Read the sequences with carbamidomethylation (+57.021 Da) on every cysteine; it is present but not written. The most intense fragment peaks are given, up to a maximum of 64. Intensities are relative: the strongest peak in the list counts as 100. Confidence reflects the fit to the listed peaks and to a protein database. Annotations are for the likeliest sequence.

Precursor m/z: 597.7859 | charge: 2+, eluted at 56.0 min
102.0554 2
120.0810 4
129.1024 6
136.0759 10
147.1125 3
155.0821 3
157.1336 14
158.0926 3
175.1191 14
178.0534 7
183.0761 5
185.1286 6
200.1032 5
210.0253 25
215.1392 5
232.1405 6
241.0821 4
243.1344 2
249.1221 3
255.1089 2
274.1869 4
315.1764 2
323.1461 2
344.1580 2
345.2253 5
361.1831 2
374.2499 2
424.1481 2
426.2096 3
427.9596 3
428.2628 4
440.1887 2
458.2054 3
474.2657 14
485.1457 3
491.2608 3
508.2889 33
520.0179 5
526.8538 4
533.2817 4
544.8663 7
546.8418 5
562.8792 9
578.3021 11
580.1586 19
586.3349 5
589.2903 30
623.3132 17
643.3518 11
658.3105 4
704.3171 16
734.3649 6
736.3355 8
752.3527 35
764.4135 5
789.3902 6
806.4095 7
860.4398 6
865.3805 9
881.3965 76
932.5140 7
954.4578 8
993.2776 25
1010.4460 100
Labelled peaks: E immonium at 102.0554, Y immonium at 136.0759, a2 at 157.1336, y1-NH3 at 158.0926, y1 at 175.1191, b2 at 185.1286, internal LE-CO at 215.1392, y2 at 232.1405, internal LE at 243.1344, y3 at 345.2253, y4-NH3 at 491.2608, y4 at 508.2889, y5 at 623.3132, y6 at 752.3527, y7 at 881.3965, y8 at 1010.4460
Shortlist:
1) ALEEEDYLGR: 99%
Chemical formula: C51H79N13O20
Calculated monoisotopic mass: 1193.5564 Da
Intensity explained: 50%
Bonds covered: 8 of 9
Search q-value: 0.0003
Measured neutral mass: 1193.557 Da
Residues whose order the peaks leave open: A1-L2

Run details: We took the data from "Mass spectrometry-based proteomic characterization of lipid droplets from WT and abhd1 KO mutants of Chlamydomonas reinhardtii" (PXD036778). Species sampled: Chlamydomonas reinhardtii. Experimental condition: material: isolated lipid droplets; treatment: nitrogen starvation; genotype: abhd1-1 knockout. The protein sample was treated with trypsin for digestion. Instrument of acquisition: Q Exactive HF.